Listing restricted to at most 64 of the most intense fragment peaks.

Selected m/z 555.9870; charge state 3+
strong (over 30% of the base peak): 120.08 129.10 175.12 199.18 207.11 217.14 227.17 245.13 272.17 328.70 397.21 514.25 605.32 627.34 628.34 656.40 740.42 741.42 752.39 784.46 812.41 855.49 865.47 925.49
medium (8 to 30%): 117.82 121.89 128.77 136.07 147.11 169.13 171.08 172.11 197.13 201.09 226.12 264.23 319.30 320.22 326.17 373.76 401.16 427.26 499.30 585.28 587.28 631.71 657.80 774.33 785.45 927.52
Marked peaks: 656.40 y6, 784.46 y8, 328.70 y6(2+), 627.34 b6, 199.18 a2, 855.49 y9, 227.17 b2, 397.21 int APVE, 129.10 y1-H2O, 740.42 b7, 427.26 b4, 326.17 int PVE, 147.11 y1
Call: IIAEEAIAAGAPVEALK [99%]
Modified residues: none
Molecular formula: C75H128N18O24
Calculated monoisotopic mass: 1664.9349 Da
Precursor mass error: +2.6 ppm
Cleavages seen: 8 of 16
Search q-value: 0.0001
Source protein: Guanylate cyclase soluble subunit alpha-1 (Gucy1a1, Q9ERL9)
Residues the ladder does not order: A3-E4, E5-A6, G10-A11, P12-L16

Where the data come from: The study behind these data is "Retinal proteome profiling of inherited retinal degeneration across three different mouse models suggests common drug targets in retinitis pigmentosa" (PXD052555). Sampled organism(s): Mus musculus. Experimental condition: material: retina; genotype: Pde6b rd10 homozygous; health: retinitis pigmentosa model; time: postnatal day 38; setting: dark rearing to postnatal day 28, then cyclic light rearing for 9 days; sex: male. The protease here was trypsin. Instrument = Q Exactive; fragmentation = HCD.